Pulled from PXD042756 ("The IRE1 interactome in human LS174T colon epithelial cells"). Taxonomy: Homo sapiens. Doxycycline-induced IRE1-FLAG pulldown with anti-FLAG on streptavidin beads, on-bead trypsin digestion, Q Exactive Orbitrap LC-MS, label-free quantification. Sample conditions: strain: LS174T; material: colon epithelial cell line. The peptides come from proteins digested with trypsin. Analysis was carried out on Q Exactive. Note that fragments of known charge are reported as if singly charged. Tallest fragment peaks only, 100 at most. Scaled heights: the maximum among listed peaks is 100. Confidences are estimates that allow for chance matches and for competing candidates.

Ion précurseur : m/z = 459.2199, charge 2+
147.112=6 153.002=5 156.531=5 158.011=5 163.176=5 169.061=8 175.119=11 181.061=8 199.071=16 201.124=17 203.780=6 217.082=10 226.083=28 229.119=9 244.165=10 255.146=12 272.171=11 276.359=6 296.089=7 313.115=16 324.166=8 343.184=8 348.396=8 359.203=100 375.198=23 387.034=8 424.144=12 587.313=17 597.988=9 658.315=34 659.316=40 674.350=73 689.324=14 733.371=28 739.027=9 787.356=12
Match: ENSEVSPR (prob. 0.99)
Monoisotopic mass: 916.4250 Da | Error: +0.2 ppm | Intensity explained: 53% | From protein: Inositol 1,4,5-trisphosphate-gated calcium channel ITPR3 (ITPR3, Q14573) | Location: 2040-2047
Annotated peaks: 359.203 y3 | 674.350 y6 | 226.083 b2-H2O | 587.313 y5 | 201.124 internal EV-CO | 313.115 b3-H2O | 199.071 internal SE-H2O | 255.146 y2-NH3 | 272.171 y2 | 175.119 y1 | 217.082 internal SE | 229.119 internal EV